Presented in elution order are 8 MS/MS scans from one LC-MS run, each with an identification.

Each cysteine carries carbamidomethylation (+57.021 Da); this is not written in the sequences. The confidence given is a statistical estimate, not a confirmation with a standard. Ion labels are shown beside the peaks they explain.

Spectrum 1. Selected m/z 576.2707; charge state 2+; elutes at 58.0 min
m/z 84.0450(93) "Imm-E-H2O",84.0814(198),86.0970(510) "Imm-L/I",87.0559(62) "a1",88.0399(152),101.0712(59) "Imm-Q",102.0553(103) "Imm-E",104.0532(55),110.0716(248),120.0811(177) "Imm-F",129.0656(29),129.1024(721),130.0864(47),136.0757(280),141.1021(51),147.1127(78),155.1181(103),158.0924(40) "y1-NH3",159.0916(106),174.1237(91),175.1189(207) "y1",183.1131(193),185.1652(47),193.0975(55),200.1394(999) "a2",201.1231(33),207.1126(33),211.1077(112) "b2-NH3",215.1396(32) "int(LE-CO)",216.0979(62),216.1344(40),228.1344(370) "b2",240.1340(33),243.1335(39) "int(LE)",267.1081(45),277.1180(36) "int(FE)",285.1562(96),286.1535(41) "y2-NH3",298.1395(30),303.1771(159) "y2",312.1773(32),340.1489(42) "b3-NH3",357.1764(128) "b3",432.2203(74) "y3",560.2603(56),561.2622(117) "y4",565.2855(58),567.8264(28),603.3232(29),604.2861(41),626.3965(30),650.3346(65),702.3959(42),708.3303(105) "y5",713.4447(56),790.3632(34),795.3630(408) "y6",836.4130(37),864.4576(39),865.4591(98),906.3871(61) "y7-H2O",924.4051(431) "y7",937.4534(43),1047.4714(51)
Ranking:
1) NLESFEEQR (confidence 0.99)
PTMs: none
Elemental formula: C48H74N14O19
Backbone bonds with an ion: 7 of 8
Species: Nematostella vectensis

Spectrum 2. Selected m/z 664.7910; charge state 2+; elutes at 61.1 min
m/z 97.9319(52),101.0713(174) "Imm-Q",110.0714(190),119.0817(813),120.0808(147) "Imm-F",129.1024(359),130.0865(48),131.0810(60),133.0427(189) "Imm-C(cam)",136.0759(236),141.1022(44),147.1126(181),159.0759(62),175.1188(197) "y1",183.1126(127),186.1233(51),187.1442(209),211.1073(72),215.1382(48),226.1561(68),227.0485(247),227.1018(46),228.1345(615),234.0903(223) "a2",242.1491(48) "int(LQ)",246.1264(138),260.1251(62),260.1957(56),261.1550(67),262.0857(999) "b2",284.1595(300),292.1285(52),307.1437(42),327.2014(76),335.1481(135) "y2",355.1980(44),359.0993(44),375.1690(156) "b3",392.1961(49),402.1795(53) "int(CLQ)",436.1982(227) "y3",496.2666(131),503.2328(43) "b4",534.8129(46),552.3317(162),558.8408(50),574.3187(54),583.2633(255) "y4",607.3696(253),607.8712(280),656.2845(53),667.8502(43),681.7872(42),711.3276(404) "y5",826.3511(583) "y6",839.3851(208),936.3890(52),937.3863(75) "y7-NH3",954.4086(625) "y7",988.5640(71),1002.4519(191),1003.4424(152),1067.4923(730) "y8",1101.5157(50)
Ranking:
1) TCLQDQFTCR (confidence 0.99)
PTMs: only the fixed ones
Elemental formula: C53H85N17O19S2
Backbone bonds with an ion: 8 of 9
Species: Nematostella vectensis

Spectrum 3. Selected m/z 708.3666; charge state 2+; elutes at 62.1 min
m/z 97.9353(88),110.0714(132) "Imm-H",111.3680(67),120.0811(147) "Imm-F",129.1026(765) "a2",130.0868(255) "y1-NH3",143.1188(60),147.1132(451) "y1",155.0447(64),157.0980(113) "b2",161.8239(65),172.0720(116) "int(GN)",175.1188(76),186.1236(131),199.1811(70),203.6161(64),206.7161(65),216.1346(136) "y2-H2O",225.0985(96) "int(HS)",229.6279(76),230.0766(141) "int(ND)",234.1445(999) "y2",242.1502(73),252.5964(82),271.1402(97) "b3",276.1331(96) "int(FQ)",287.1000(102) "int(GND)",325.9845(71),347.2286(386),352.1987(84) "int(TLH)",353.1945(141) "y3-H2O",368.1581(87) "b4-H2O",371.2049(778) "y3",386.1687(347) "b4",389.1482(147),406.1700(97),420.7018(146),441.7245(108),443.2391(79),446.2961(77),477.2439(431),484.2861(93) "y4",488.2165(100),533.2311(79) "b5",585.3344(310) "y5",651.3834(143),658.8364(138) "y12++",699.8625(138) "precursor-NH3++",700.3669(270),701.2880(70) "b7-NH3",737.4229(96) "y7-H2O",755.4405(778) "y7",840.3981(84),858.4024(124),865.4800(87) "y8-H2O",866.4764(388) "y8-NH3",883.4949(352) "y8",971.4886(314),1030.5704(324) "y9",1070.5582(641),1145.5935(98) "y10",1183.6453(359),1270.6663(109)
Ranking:
1) VGNDFQGLTLHSK (confidence 0.99)
PTMs: none
Elemental formula: C62H98N18O20
Backbone bonds with an ion: 11 of 12
Species: Nematostella vectensis

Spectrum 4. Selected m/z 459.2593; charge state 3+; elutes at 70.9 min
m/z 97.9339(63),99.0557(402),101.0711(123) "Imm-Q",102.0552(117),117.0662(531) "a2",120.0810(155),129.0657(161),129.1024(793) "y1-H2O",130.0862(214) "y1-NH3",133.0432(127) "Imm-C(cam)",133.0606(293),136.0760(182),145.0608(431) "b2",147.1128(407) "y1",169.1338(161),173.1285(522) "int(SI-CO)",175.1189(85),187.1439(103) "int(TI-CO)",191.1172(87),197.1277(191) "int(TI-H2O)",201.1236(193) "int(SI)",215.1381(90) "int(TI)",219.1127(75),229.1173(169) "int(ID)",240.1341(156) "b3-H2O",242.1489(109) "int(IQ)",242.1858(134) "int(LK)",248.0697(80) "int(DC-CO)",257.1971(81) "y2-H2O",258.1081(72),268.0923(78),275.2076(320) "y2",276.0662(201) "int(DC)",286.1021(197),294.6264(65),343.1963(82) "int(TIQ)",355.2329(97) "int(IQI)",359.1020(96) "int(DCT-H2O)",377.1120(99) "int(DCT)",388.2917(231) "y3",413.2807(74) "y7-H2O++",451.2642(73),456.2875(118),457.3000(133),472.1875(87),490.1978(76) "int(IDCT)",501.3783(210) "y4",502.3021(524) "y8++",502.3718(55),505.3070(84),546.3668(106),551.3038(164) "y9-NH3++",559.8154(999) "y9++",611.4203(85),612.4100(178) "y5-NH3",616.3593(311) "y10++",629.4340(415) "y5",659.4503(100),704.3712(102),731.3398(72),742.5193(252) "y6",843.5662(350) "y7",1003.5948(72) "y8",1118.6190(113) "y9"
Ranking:
1) GSIDCTIQILKK (confidence 0.99)
PTMs: only the fixed ones
Elemental formula: C59H106N16O19S
Backbone bonds with an ion: 10 of 11

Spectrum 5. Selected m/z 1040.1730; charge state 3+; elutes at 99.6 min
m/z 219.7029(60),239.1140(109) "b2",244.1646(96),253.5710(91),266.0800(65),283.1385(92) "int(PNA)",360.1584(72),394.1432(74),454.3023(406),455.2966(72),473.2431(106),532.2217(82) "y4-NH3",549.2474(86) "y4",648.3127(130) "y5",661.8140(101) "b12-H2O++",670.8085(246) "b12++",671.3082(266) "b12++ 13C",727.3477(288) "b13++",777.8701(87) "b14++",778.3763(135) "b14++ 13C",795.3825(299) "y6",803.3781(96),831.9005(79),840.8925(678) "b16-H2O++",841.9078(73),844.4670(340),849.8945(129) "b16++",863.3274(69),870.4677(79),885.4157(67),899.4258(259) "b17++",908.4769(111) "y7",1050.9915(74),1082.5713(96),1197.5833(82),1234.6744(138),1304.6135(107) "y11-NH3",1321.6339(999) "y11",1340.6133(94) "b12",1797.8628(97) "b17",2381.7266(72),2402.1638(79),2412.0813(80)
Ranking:
1) HTISDRDGESIELTSGVPNAMIFVQNCK (confidence 0.90)
PTMs: only the fixed ones
Elemental formula: C131H212N38O46S2
Backbone bonds with an ion: 10 of 27
Species: Nematostella vectensis

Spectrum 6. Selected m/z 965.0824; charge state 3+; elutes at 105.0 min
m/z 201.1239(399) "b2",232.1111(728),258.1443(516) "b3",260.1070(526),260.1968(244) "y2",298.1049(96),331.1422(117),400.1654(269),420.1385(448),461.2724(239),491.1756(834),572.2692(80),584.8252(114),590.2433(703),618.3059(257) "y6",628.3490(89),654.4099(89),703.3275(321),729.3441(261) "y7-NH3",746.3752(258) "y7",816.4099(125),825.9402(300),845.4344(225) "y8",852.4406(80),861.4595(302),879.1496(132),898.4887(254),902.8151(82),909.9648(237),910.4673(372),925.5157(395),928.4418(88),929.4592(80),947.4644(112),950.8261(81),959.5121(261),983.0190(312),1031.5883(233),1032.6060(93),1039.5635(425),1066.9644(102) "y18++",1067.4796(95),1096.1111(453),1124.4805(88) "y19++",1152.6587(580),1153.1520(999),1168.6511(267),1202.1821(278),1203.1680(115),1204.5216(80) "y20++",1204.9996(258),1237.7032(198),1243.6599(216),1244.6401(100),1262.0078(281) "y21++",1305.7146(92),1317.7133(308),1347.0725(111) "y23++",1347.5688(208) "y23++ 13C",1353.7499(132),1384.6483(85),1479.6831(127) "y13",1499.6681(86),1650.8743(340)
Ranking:
1) SLGLDCDCQDLHTCEMLVQGADDLK (confidence 0.90)
PTMs: only the fixed ones
Elemental formula: C116H189N33O45S4
Backbone bonds with an ion: 11 of 24
Species: Nematostella vectensis

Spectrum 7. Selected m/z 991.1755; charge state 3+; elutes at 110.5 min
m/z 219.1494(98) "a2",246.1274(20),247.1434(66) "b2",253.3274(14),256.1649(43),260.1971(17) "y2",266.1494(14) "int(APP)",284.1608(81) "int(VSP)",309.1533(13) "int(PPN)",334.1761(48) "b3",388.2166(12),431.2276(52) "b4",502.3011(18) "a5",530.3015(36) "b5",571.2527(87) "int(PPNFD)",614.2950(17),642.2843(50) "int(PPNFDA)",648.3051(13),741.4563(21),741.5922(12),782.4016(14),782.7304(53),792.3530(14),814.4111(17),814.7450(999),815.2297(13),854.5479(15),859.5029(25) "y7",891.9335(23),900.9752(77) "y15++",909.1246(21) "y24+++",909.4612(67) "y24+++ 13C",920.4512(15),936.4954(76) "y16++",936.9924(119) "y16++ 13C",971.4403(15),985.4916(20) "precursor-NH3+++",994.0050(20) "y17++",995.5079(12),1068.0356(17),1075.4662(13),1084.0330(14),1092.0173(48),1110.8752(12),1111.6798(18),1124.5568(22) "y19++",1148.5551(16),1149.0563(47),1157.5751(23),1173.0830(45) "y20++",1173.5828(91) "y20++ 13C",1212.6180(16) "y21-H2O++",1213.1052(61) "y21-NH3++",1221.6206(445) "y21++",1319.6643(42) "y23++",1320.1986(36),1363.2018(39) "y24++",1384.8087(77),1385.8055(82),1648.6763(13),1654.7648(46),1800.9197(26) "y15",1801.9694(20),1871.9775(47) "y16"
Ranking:
1) FVSPVPPNFDAPPANYNREPFNLQLK (confidence 0.90)
PTMs: none
Elemental formula: C139H203N35O38
Backbone bonds with an ion: 11 of 25
Species: Nematostella vectensis

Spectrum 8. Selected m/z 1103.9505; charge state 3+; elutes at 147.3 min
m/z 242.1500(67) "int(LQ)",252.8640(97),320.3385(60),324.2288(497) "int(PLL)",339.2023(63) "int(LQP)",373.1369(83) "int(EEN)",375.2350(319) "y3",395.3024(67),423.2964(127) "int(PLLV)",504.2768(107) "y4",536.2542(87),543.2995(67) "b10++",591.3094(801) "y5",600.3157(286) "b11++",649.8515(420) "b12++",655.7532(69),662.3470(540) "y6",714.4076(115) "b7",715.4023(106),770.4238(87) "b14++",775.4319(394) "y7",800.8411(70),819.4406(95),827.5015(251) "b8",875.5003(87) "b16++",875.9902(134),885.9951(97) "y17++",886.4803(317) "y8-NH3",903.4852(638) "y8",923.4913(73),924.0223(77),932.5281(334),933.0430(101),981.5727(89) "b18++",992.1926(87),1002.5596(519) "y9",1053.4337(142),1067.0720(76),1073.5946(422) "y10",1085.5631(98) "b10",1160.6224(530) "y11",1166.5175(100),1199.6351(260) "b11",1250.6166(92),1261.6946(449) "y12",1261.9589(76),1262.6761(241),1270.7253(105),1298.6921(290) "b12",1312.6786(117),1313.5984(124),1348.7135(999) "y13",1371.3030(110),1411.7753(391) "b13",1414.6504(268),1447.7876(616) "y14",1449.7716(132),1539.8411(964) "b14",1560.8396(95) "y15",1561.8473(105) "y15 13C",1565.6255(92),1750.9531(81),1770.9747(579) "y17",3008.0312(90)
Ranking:
1) KGTVTNILEENVLQPLLVSTSAVQLASETVR (confidence 0.99)
PTMs: none
Elemental formula: C144H249N39O49
Backbone bonds with an ion: 20 of 30
Species: Nematostella vectensis

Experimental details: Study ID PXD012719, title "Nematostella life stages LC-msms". organism=Nematostella vectensis. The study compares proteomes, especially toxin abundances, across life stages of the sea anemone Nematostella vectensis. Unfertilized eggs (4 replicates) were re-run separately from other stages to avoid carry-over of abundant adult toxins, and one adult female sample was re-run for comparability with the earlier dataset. Digestion: trypsin. Note that the data were acquired on Q Exactive with HCD fragmentation.